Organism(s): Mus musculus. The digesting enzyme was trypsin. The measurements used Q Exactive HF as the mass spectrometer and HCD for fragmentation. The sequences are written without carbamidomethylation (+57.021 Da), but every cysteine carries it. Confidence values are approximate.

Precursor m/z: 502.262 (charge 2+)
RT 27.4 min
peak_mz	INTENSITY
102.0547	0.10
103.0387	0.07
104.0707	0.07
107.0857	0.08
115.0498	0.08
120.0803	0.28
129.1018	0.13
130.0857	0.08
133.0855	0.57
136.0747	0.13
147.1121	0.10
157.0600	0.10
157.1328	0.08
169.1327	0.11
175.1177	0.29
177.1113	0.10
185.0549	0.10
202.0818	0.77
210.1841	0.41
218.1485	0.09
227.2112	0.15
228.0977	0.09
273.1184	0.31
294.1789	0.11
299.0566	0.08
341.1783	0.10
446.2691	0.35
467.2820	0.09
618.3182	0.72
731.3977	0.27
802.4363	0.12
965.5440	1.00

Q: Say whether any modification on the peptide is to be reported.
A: No reportable modification.

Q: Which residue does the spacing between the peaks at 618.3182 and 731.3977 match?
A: The gap equals 113.0795 and corresponds to leucine or isoleucine (L/I), which has a residue mass of 113.0841.

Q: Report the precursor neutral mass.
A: Computed: 1002.509 Da. Method: (m/z − 1.00728) × 2.

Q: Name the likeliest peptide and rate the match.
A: SNALGDTGLR (99%)

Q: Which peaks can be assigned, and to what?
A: y1 at 175.12; b2-NH3 at 185.05; b2 at 202.08; b3 at 273.12; y4 at 446.27; y6 at 618.32; y7 at 731.40; y8 at 802.44

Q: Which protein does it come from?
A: NACHT, LRR and PYD domains-containing protein 3 (Nlrp3, Q8R4B8), residues 918 to 927.